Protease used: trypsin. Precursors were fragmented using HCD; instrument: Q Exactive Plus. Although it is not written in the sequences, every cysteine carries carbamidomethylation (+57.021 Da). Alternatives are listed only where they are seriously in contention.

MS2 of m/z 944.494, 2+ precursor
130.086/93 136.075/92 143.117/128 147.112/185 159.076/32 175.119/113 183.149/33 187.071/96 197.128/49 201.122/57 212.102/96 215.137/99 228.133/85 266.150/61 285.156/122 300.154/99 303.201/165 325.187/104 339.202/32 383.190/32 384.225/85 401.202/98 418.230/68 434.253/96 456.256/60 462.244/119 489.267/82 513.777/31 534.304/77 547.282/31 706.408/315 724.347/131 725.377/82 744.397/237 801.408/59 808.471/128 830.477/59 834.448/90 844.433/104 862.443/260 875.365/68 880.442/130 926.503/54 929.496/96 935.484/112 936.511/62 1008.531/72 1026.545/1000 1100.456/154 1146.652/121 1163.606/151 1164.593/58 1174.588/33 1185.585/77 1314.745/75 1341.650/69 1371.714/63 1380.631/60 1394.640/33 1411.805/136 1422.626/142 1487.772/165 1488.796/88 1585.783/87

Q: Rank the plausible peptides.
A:
1. GELTPNLHPPETIADGVK, 0.99

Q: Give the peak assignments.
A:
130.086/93 [y1-NH3+] 136.075/92 [?] 143.117/128 [?] 147.112/185 [y1+] 159.076/32 [a2+] 175.119/113 [?] 183.149/33 [?] 187.071/96 [b2+] 197.128/49 [int LT-H2O] 201.122/57 [?] 212.102/96 [int PN] 215.137/99 [int LT] 228.133/85 [int NL] 266.150/61 [?] 285.156/122 [?] 300.154/99 [b3+] 303.201/165 [y3+] 325.187/104 [int PNL] 339.202/32 [?] 383.190/32 [b4-H2O+] 384.225/85 [?] 401.202/98 [b4+] 418.230/68 [y4+] 434.253/96 [?] 456.256/60 [?] 462.244/119 [int PNLH] 489.267/82 [y5+] 513.777/31 [y10++] 534.304/77 [?] 547.282/31 [?] 706.408/315 [?] 724.347/131 [?] 725.377/82 [b7+] 744.397/237 [y14++] 801.408/59 [?] 808.471/128 [?] 830.477/59 [?] 834.448/90 [a8+] 844.433/104 [b8-H2O+] 862.443/260 [b8+] 875.365/68 [?] 880.442/130 [?] 926.503/54 [?] 929.496/96 [y9+] 935.484/112 [parent-H2O++] 936.511/62 [?] 1008.531/72 [y10-H2O+] 1026.545/1000 [y10+] 1100.456/154 [?] 1146.652/121 [?] 1163.606/151 [y11+] 1164.593/58 [?] 1174.588/33 [?] 1185.585/77 [b11+] 1314.745/75 [?] 1341.650/69 [?] 1371.714/63 [?] 1380.631/60 [?] 1394.640/33 [?] 1411.805/136 [?] 1422.626/142 [?] 1487.772/165 [y14+] 1488.796/88 [?] 1585.783/87 [b15+]

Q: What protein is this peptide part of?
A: Serine racemase (Srr, Q9QZX7), residues 224 to 241.